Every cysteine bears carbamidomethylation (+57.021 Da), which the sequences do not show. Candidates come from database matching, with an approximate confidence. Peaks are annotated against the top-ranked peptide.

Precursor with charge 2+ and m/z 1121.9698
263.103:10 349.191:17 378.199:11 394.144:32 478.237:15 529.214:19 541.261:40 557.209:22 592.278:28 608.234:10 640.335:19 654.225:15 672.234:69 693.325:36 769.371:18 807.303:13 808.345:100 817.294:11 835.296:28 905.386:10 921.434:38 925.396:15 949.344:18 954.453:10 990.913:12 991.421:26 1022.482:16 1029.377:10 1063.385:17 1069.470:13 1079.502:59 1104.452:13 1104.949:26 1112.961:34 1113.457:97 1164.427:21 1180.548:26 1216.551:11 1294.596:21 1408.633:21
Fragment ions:
808.345	y7
1113.457	parent-17(2+)
672.234	b5
1079.502	y10
921.434	y8
693.325	y6
1112.961	parent-18(2+)
394.144	b3
835.296	b6
592.278	y5
991.421	y17(2+) 13C
1180.548	y11
557.209	b4
1164.427	b9
1294.596	y12
1408.633	y13
529.214	a4
949.344	b7
349.191	y3
1063.385	b8
1022.482	y9
925.396	y16(2+)
478.237	y4
654.225	b5-18
807.303	a6
990.913	y17(2+)
817.294	b6-18
263.103	b2
Potential peptides:
1. FDMYDYNNTGTIDTNEMAK	confident
Mods: none
Calculated mass: 2241.9194 Da
Error: +2.5 ppm
Matched intensity: 81%
Bonds covered: 15 of 18
Precursor neutral mass: 2241.925 Da
Cleavage: one end was not made by the enzyme
Order taken from the database: F1-D2, M17-K19

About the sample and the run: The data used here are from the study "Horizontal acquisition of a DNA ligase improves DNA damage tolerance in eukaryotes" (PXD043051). The sample was obtained from Adineta vaga. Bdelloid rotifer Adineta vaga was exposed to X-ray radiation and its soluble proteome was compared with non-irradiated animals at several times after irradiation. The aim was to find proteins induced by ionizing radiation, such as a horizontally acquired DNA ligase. The sample: material: whole animal soluble protein extract. The proteins had been digested by trypsin. Source instrument: timsTOF Pro.